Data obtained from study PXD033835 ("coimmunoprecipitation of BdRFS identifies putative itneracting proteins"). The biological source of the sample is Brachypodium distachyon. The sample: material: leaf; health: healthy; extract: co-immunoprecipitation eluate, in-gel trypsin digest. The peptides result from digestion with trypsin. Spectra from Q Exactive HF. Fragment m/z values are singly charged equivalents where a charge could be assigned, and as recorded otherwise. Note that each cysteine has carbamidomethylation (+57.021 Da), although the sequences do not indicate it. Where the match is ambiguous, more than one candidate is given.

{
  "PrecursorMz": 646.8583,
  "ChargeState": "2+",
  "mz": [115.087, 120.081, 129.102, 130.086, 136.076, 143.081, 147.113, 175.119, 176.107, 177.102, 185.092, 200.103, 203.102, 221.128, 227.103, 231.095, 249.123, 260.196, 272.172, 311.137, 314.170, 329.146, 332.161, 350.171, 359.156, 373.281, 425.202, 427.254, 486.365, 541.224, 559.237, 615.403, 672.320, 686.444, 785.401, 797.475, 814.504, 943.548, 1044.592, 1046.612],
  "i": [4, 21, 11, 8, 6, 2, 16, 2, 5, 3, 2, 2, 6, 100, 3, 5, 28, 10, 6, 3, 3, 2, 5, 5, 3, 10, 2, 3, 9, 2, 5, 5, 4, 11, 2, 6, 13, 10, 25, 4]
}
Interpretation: TFTEQAEILLK [99%]
Modified residues: none | Theoretical neutral mass: 1291.7024 Da | Mass error: -0.2 ppm | Intensity explained: 86% | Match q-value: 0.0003 | Residues whose order the peaks leave open: T1-F2
Peaks accounted for:
120.081  imm. F
129.102  y1-H2O
130.086  y1-NH3
147.113  y1
200.103  internal QA
203.102  internal TE-CO
221.128  a2
231.095  internal TE
249.123  b2
260.196  y2
311.137  internal EQA-H2O
314.170  internal AEI
329.146  internal EQA
332.161  b3-H2O
350.171  b3
359.156  internal TEQ
373.281  y3
427.254  internal AEIL
486.365  y4
615.403  y5
686.444  y6
797.475  y7-NH3
814.504  y7
943.548  y8
1044.592  y9